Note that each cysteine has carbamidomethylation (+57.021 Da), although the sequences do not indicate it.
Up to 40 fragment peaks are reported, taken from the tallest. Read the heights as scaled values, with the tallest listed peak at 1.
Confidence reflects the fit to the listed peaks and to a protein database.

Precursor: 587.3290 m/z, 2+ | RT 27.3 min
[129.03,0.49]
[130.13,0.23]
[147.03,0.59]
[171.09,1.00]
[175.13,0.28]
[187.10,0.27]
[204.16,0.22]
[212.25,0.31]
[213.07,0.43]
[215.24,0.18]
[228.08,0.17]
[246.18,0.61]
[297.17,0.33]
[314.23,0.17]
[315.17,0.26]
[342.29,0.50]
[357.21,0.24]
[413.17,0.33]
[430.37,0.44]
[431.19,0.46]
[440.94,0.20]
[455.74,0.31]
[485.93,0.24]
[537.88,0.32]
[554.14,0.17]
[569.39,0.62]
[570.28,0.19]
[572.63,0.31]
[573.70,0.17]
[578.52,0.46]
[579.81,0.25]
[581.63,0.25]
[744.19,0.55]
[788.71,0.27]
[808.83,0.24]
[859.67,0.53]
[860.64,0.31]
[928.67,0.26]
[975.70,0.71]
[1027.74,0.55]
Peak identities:
171.09  a2
975.70  y8
246.18  y2
147.03  y1
1027.74  b9
431.19  y7^2+
578.52  p-H2O^2+
537.88  y9^2+
860.64  y7
928.67  b8
314.23  b3
Peptide call: VVDLDRETVK (prob. 0.99)
Modifications: none
Chemical formula: C50H88N14O18
Monoisotopic mass: 1172.6401 Da
Precursor error: +2.8 ppm
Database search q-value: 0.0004
Neutral mass: 1172.643 Da
Residues the ladder does not order: L4-T8

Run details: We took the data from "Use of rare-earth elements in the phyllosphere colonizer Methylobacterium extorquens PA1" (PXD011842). The biological source of the sample is Methylorubrum extorquens PA1. Recorded for this sample: strain: PA1; material: bacterial cells. Proteolysis was carried out with trypsin. Setup: Orbitrap Fusion, HCD. Fragment m/z values are accurate only to about 0.5.